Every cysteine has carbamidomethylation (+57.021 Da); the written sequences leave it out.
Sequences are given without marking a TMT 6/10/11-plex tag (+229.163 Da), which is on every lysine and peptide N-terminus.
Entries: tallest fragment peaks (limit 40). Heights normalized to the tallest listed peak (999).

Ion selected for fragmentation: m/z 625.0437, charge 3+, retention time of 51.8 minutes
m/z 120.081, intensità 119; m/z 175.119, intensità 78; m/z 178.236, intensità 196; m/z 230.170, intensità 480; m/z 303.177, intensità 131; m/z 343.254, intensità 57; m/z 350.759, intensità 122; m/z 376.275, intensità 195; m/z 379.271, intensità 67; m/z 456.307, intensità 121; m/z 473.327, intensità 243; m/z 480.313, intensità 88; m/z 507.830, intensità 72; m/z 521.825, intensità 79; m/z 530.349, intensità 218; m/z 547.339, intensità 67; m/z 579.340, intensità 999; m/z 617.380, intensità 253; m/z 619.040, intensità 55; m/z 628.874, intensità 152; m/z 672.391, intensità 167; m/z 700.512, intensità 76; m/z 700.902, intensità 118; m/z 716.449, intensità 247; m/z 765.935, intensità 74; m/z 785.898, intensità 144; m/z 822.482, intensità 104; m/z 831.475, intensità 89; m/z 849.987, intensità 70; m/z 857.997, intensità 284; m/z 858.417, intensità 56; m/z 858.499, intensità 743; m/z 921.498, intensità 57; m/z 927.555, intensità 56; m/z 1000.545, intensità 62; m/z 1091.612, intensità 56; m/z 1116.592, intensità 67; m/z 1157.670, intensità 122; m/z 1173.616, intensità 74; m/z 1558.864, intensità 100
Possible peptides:
* LKGPGMDVSGPK (confidence 0.99)
Modified residues: only the fixed ones; Formula: C75[13C]12H148N17[15N]3O22S; Theoretical neutral mass: 1872.1111 Da; Precursor mass error: -1.0 ppm; Explained intensity: 62%; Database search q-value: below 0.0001; From protein: AHNAK nucleoprotein (AHNAK, A0ABI8ARF9); Neutral mass: 1872.109 Da; Residues whose order the peaks leave open: P4-G5
Fragment ions: 230.170 whole tag, 343.254 b1+, 350.759 b2++, 376.275 y1+, 379.271 b3++, 456.307 b5++, 473.327 y2+, 521.825 b6++, 530.349 y3+, 579.340 b7++, 617.380 y4+, 619.040 precursor-H2O+++, 628.874 b8++, 672.391 b9++, 700.512 b2+, 700.902 b10++, 716.449 y5+, 765.935 y11++, 831.475 y6+, 1116.592 y9+, 1157.670 b7+, 1173.616 y10+

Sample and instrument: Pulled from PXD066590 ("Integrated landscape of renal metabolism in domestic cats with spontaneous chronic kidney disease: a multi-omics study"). Species: Felis catus. Sample conditions: material: kidney medulla. The protein sample was treated with trypsin for digestion. Mass spectrometer: Orbitrap Fusion Lumos.